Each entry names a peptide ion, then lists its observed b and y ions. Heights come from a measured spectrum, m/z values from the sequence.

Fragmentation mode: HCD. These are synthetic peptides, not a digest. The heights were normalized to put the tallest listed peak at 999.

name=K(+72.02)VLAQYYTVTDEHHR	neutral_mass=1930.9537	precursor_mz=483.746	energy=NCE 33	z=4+
peak | Product m/z | Rel. Int. | annotation
1 | 994.4701 | 112 | y8
2 | 893.4224 | 260 | y7
3 | 794.3540 | 999 | y6
4 | 775.4349 | 106 | b6
5 | 693.3063 | 295 | y5
6 | 612.3715 | 198 | b5
7 | 579.2703 | 238 | y9 2+
8 | 578.2794 | 268 | y4
9 | 497.7387 | 373 | y8 2+
10 | 484.3130 | 290 | b4
11 | 469.7527 | 76 | b7 2+
12 | 449.2368 | 201 | y3
13 | 447.2148 | 212 | y7 2+
14 | 413.2758 | 382 | b3
15 | 397.6806 | 430 | y6 2+
16 | 347.1568 | 59 | y5 2+
17 | 332.1616 | 26 | y8 3+
18 | 312.1779 | 235 | y2
19 | 300.1918 | 388 | b2
20 | 289.6433 | 51 | y4 2+
21 | 225.1220 | 84 | y3 2+
22 | 175.1190 | 821 | y1

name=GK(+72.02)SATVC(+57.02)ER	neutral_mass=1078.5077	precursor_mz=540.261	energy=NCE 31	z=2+
peak | Product m/z | Rel. Int. | annotation
1 | 905.4033 | 25 | b8
2 | 563.2606 | 22 | y4
3 | 511.7504 | 54 | y8 2+
4 | 464.1922 | 53 | y3
5 | 453.2053 | 13 | b8 2+
6 | 416.2140 | 45 | b4
7 | 388.6840 | 19 | b7 2+
8 | 345.1768 | 222 | b3
9 | 304.1616 | 85 | y2
10 | 258.1448 | 999 | b2
11 | 175.1190 | 922 | y1

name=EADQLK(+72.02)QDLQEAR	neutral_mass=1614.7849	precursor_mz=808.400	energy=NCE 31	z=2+
peak | Product m/z | Rel. Int. | annotation
1 | 1415.7125 | 40 | y11
2 | 1300.6855 | 25 | y10
3 | 1172.6270 | 355 | y9
4 | 1059.5430 | 792 | y8
5 | 859.4268 | 999 | y7
6 | 757.3727 | 44 | b6
7 | 731.3682 | 497 | y6
8 | 708.3599 | 12 | y11 2+
9 | 685.8253 | 18 | b11 2+
10 | 616.3413 | 275 | y5
11 | 586.8171 | 43 | y9 2+
12 | 557.2566 | 207 | b5
13 | 530.2751 | 185 | y8 2+
14 | 503.2572 | 348 | y4
15 | 444.1725 | 241 | b4
16 | 375.1987 | 171 | y3
17 | 316.1139 | 90 | b3
18 | 246.1561 | 225 | y2
19 | 201.0870 | 123 | b2
20 | 175.1190 | 372 | y1

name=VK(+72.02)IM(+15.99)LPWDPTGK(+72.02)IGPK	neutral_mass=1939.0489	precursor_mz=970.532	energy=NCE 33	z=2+
peak | Product m/z | Rel. Int. | annotation
1 | 1640.8716 | 25 | y14
2 | 1527.7876 | 98 | y13
3 | 1380.7522 | 133 | y12
4 | 1267.6681 | 999 | y11
5 | 1170.6154 | 97 | y10
6 | 984.5360 | 151 | y9
7 | 869.5091 | 812 | y8
8 | 772.4564 | 21 | y7
9 | 690.8797 | 20 | y12 2+
10 | 673.3953 | 53 | b5
11 | 671.4086 | 68 | y6
12 | 635.3311 | 86 | b10 2+
13 | 634.3377 | 49 | y11 2+
14 | 614.3872 | 27 | y5
15 | 560.3112 | 240 | b4
16 | 414.2711 | 110 | y4
17 | 413.2758 | 258 | b3
18 | 301.1870 | 116 | y3
19 | 300.1918 | 522 | b2
20 | 244.1656 | 43 | y2
21 | 147.1128 | 34 | y1

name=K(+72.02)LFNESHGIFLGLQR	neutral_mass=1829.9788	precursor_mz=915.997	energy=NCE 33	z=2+
peak | Product m/z | Rel. Int. | annotation
1 | 1517.7859 | 460 | y13
2 | 1370.7175 | 329 | y12
3 | 1256.6746 | 256 | y11
4 | 1127.6320 | 738 | y10
5 | 1098.5579 | 158 | b9
6 | 1040.6000 | 589 | y9
7 | 903.5411 | 999 | y8
8 | 846.5196 | 206 | y7
9 | 815.9387 | 136 | y14 2+
10 | 759.3966 | 256 | y13 2+
11 | 733.4355 | 519 | y6
12 | 586.3671 | 147 | y5
13 | 564.3196 | 257 | y10 2+
14 | 520.8036 | 124 | y9 2+
15 | 473.2831 | 383 | y4
16 | 461.2758 | 257 | b3
17 | 314.2074 | 458 | b2
18 | 175.1190 | 392 | y1

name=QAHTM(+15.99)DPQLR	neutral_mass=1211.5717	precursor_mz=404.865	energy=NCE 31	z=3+
peak | Product m/z | Rel. Int. | annotation
1 | 876.4244 | 34 | y7
2 | 775.3767 | 9 | y6
3 | 700.2719 | 12 | b6
4 | 628.3413 | 156 | y5
5 | 585.2449 | 33 | b5
6 | 542.7639 | 39 | y9 2+
7 | 513.3143 | 999 | y4
8 | 507.2453 | 49 | y8 2+
9 | 438.2096 | 44 | b4
10 | 416.2616 | 309 | y3
11 | 314.6743 | 39 | y5 2+
12 | 288.2030 | 290 | y2
13 | 257.1608 | 462 | y4 2+
14 | 219.6084 | 11 | b4 2+
15 | 200.1030 | 11 | b2
16 | 175.1190 | 366 | y1

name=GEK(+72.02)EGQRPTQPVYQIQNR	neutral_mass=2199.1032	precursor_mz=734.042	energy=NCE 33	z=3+
peak | Product m/z | Rel. Int. | annotation
1 | 1379.6914 | 35 | b12
2 | 1343.7067 | 124 | y11
3 | 1183.5702 | 296 | b10
4 | 1017.5476 | 895 | y8
5 | 1007.5269 | 356 | y16 2+
6 | 920.4948 | 143 | y7
7 | 907.4688 | 930 | y15 2+
8 | 857.4112 | 137 | b7
9 | 842.9475 | 969 | y14 2+
10 | 821.4265 | 999 | y6
11 | 814.4368 | 86 | y13 2+
12 | 750.4075 | 177 | y12 2+
13 | 672.3569 | 57 | y11 2+
14 | 658.3631 | 290 | y5
15 | 640.8151 | 52 | b11 2+
16 | 592.2888 | 120 | b10 2+
17 | 530.3045 | 212 | y4
18 | 516.2300 | 36 | b4
19 | 509.2774 | 161 | y8 2+
20 | 429.2092 | 30 | b7 2+
21 | 417.2205 | 158 | y3
22 | 411.2169 | 28 | y6 2+
23 | 387.1874 | 390 | b3
24 | 289.1619 | 45 | y2
25 | 187.0713 | 133 | b2
26 | 175.1190 | 153 | y1

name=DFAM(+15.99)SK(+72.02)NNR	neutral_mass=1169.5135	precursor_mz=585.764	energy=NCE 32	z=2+
peak | Product m/z | Rel. Int. | annotation
1 | 908.4254 | 371 | y7
2 | 837.3883 | 261 | y6
3 | 690.3529 | 999 | y5
4 | 603.3209 | 241 | y4
5 | 481.1751 | 25 | b4
6 | 454.7164 | 150 | y7 2+
7 | 419.1978 | 102 | y6 2+
8 | 403.2048 | 253 | y3
9 | 345.6801 | 19 | y5 2+
10 | 334.1397 | 329 | b3
11 | 289.1619 | 92 | y2
12 | 263.1026 | 719 | b2
13 | 175.1190 | 591 | y1

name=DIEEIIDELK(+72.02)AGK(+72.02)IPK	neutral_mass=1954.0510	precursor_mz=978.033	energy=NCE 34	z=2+
peak | Product m/z | Rel. Int. | annotation
1 | 1468.8621 | 84 | y12
2 | 1355.7781 | 369 | y11
3 | 1242.6940 | 314 | y10
4 | 1127.6670 | 161 | y9
5 | 998.6245 | 164 | y8
6 | 957.4412 | 140 | b8
7 | 885.5404 | 272 | y7
8 | 713.3716 | 96 | b6
9 | 685.4243 | 241 | y6
10 | 614.3872 | 419 | y5
11 | 600.2875 | 340 | b5
12 | 487.2035 | 862 | b4
13 | 358.1609 | 377 | b3
14 | 357.2496 | 276 | y3
15 | 244.1656 | 999 | y2
16 | 229.1183 | 512 | b2
17 | 147.1128 | 202 | y1

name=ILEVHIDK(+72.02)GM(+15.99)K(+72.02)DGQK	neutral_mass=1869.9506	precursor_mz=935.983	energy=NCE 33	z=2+
peak | Product m/z | Rel. Int. | annotation
1 | 1416.6787 | 187 | y11
2 | 1279.6199 | 455 | y10
3 | 1166.5358 | 556 | y9
4 | 1077.5939 | 132 | b9
5 | 1051.5088 | 234 | y8
6 | 1020.5724 | 263 | b8
7 | 851.3928 | 332 | y7
8 | 820.4564 | 426 | b7
9 | 708.8430 | 435 | y11 2+
10 | 705.4294 | 413 | b6
11 | 647.3359 | 247 | y5
12 | 592.3453 | 999 | b5
13 | 455.2864 | 160 | b4
14 | 447.2198 | 306 | y4
15 | 356.2180 | 823 | b3
16 | 332.1928 | 777 | y3
17 | 227.1754 | 717 | b2
18 | 147.1128 | 366 | y1

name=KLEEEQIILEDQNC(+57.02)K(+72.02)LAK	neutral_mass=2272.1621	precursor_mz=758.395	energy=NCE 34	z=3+
peak | Product m/z | Rel. Int. | annotation
1 | 1225.6675 | 31 | b10
2 | 1096.6249 | 86 | b9
3 | 983.5408 | 514 | b8
4 | 870.4567 | 999 | b7
5 | 757.3727 | 596 | b6
6 | 629.3141 | 138 | b5
7 | 531.3501 | 135 | y4
8 | 500.2715 | 55 | b4
9 | 435.7320 | 26 | b7 2+
10 | 379.1900 | 61 | b6 2+
11 | 371.2289 | 86 | b3
12 | 331.2340 | 172 | y3
13 | 242.1863 | 48 | b2
14 | 218.1499 | 286 | y2
15 | 147.1128 | 231 | y1

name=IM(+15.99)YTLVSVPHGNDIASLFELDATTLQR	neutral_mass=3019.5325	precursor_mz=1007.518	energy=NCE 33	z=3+
peak | Product m/z | Rel. Int. | annotation
1 | 1464.7693 | 347 | y13
2 | 1193.6161 | 557 | y10
3 | 1049.5319 | 681 | y19 2+
4 | 1046.5476 | 341 | y9
5 | 917.5051 | 351 | y8
6 | 804.4210 | 282 | y7
7 | 689.3940 | 490 | y6
8 | 618.3569 | 225 | y5
9 | 424.1901 | 275 | b3
10 | 261.1267 | 416 | b2
11 | 175.1190 | 999 | y1